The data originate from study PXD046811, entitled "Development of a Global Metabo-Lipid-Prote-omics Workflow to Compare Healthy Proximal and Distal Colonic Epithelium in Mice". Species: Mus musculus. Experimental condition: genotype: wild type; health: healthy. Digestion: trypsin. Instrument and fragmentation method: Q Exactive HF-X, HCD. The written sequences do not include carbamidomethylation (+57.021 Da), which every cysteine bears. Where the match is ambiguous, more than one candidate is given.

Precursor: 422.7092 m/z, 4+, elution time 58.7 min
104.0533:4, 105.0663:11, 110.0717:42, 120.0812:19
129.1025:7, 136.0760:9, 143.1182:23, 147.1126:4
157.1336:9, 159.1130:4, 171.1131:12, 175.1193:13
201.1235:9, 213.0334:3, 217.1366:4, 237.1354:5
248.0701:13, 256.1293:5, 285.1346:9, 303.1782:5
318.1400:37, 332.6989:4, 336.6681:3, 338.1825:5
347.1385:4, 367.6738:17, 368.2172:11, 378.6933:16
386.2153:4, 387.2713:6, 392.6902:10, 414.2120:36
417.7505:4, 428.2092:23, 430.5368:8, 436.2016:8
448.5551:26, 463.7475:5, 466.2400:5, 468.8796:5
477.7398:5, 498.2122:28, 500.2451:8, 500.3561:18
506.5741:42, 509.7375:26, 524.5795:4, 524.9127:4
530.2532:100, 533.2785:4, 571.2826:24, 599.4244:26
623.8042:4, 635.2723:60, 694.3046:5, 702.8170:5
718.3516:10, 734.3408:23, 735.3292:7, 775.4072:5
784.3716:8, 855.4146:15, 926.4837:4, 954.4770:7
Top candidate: VALDRDFHVHCYR
Assignment confidence: 0.99
PTMs: only the fixed ones; Molecular formula: C74H110N24O20S; Theoretical neutral mass: 1686.8049 Da; Precursor error: +1.7 ppm; Explained intensity: 59%; Protein match: Lipoma-preferred partner homolog (Lpp, Q8BFW7); Residues: 557-569
Ions assigned: H immonium at 110.0717, F immonium at 120.0812, Y immonium at 136.0760, a2 at 143.1182, b2 at 171.1131, y1 at 175.1193, internal HV at 237.1354, internal FH at 285.1346, y4++ at 318.1400, y2 at 338.1825, y5++ at 367.6738, y9+++ at 430.5368, y6++ at 436.2016, y10+++ at 468.8796, b8++ at 477.7398, y3 at 498.2122, internal LDRD at 500.2451, y11+++ at 506.5741, y7++ at 509.7375, y12+++ at 530.2532, y4 at 635.2723, y10-NH3++ at 694.3046, y10++ at 702.8170, y5 at 734.3408, a8 at 926.4837, b8 at 954.4770